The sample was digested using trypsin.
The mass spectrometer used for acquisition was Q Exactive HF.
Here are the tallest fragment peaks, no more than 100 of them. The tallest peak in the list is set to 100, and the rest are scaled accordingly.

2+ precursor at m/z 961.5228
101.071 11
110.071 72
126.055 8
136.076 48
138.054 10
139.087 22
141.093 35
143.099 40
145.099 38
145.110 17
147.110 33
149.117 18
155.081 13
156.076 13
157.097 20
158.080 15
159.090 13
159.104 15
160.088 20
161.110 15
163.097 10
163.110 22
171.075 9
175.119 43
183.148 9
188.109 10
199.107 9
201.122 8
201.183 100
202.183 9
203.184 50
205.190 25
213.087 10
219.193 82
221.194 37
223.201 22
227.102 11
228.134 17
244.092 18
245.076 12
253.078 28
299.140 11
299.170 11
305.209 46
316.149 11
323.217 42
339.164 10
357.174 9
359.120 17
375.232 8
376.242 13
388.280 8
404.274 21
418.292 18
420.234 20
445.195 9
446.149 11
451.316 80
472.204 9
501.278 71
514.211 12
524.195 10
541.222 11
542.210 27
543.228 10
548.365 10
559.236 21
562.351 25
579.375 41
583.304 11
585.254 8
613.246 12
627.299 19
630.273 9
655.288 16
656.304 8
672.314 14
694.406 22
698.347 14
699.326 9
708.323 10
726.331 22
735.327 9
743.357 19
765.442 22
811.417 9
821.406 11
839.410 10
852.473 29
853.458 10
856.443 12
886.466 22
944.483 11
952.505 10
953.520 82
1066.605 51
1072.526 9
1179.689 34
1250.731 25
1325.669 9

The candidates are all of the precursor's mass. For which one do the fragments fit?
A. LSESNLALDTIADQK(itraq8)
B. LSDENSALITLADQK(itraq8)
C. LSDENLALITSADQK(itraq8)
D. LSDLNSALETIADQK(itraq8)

C

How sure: 0.99
Fragment matches: 101.071 (imm. Q), 201.122 (b2+), 299.170 (internal NLA), 316.149 (b3+), 359.120 (internal DEN), 445.195 (b4+), 446.149 (internal SDEN), 451.316 (y1+), 472.204 (internal DENL), 541.222 (b5-H2O+), 542.210 (b5-NH3+), 559.236 (b5+), 562.351 (y2-NH3+), 579.375 (y2+), 655.288 (b6-NH3+), 672.314 (b6+), 694.406 (y3+), 726.331 (b7-NH3+), 743.357 (b7+), 765.442 (y4+), 839.410 (b8-NH3+), 852.473 (y5+), 856.443 (b8+), 952.505 (parent-H2O++), 953.520 (y6+), 1066.605 (y7+), 1179.689 (y8+), 1250.731 (y9+), 1325.669 (b13-H2O+)